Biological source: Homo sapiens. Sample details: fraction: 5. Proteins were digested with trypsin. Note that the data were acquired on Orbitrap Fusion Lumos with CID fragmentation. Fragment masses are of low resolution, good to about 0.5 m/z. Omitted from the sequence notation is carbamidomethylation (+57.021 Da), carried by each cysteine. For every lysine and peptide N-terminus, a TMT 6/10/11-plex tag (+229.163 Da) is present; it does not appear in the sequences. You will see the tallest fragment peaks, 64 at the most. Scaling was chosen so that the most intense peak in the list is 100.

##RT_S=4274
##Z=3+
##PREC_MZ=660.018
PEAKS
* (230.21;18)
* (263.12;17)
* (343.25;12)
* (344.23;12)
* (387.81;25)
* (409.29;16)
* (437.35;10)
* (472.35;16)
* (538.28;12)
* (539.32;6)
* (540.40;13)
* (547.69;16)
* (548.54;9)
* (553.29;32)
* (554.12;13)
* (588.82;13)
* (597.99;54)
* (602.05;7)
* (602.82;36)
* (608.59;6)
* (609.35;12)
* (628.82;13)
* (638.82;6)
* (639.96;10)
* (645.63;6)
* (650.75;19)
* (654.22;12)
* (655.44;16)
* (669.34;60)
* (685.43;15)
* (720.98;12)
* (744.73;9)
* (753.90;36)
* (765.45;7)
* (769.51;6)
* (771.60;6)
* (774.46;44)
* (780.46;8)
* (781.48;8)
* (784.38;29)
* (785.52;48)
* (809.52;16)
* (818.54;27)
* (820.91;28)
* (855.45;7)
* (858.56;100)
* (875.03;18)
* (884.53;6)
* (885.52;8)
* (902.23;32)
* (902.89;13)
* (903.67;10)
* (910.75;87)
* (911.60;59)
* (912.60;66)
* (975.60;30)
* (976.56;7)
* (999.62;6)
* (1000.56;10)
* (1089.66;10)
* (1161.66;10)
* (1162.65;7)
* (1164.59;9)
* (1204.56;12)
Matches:
1) IEHLKDDMEAYR - 0.99
Modified residues: only the fixed ones
Elemental formula: C81[13C]8H142N20[15N]2O26S
Matched intensity: 36%
Backbone bonds with an ion: 10 of 11
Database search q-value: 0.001
Protein match: TBC1 domain family member 2A (TBC1D2, Q9BYX2)
Protein's organism: Homo sapiens
Neutral mass: 1977.032 Da
Order not shown by the fragments: K5-D6
Peak annotations: 343.25 -> b1, 409.29 -> y3, 472.35 -> b2, 538.28 -> y4, 597.99 -> b6^2+, 602.05 -> b11^3+, 609.35 -> b3, 628.82 -> y8^2+, 654.22 -> prec-18^3+, 655.44 -> b7^2+, 669.34 -> y5, 685.43 -> y9^2+, 720.98 -> b8^2+, 753.90 -> y10^2+, 784.38 -> y6, 785.52 -> b9^2+, 809.52 -> y11-18^2+, 818.54 -> y11^2+, 820.91 -> b10^2+, 902.23 -> b11^2+